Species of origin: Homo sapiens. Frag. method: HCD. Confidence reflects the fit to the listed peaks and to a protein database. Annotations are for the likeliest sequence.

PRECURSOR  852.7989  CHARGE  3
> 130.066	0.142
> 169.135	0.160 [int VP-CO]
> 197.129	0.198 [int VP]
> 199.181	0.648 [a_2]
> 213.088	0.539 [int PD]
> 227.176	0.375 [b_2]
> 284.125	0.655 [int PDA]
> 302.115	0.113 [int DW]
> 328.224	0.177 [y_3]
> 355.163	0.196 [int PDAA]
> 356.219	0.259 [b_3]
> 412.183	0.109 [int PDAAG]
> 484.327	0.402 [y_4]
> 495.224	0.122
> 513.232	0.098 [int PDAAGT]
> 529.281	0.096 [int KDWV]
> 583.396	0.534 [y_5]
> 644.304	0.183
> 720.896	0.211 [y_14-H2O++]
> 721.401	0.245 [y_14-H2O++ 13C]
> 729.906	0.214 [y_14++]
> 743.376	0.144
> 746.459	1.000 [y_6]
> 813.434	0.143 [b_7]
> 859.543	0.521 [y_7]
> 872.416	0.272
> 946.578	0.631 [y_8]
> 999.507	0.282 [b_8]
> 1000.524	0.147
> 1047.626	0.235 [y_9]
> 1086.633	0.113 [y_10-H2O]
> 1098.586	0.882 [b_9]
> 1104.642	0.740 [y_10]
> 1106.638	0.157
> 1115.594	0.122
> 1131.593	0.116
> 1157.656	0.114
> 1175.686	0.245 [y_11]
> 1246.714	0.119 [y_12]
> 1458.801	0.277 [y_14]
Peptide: LIEVDKDWVPDAAGTSLYVRPVL
Confidence: 99%
Modifications: none
Elemental formula: C118H186N28O35
Calculated mass: 2555.3635 Da
Mass error: +4.4 ppm
Share of listed intensity explained: 87%
Bond coverage: 15 of 22
Protein's organism: Homo sapiens
Stretches of unproven order: V4-D7, P10-D11, P21-L23